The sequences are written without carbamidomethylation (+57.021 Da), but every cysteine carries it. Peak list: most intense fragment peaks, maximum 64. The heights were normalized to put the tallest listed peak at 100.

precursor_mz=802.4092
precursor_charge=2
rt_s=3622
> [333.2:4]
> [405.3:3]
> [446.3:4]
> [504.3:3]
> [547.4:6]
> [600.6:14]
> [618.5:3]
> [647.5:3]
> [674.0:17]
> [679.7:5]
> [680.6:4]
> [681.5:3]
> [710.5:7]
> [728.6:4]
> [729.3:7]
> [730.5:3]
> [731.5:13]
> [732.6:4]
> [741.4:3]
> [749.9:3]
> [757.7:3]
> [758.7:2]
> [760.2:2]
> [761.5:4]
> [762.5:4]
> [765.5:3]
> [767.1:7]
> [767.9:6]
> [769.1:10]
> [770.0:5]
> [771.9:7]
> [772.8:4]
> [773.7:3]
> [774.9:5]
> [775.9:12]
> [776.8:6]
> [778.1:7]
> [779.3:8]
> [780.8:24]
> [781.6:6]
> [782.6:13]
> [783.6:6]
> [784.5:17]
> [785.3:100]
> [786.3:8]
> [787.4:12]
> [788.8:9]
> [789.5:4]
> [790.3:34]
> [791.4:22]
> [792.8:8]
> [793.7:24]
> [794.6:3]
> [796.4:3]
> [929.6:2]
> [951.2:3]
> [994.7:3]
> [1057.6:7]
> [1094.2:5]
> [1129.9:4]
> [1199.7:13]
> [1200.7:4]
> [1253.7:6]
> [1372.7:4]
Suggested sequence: [Carbamyl]-VDFPQDQLATLTGR
Match confidence: fairly confident
PTMs: carbamylation on the N-terminus
Elemental formula: C69H110N20O24
Precursor error: +2.3 ppm
Intensity explained: 23%
Backbone bonds with an ion: 8 of 13
From protein: Malate dehydrogenase, mitochondrial (Mdh2, P08249)
Species: Mus musculus
Order not shown by the fragments: V1-D2, P4-Q7, G13-R14
Fragment matches: 793.7: parent-H2O++ | 674.0: y12++ | 600.6: y11++ or y6-H2O | 1199.7: y11 | 731.5: y7 | 1057.6: b9 | 1253.7: b11-H2O | 547.4: y5 | 732.6: y7 iso1 | 1200.7: y11 iso1 | 333.2: y3 | 1372.7: b12 | 446.3: y4 | 618.5: y6 | 405.3: b3

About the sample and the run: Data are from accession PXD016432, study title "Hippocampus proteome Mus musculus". Species of origin: Mus musculus. The proteins underwent trypsin digestion. The spectra come from Orbitrap Fusion ETD, and fragmentation was by CID. Fragment tolerance: 0.5 m/z.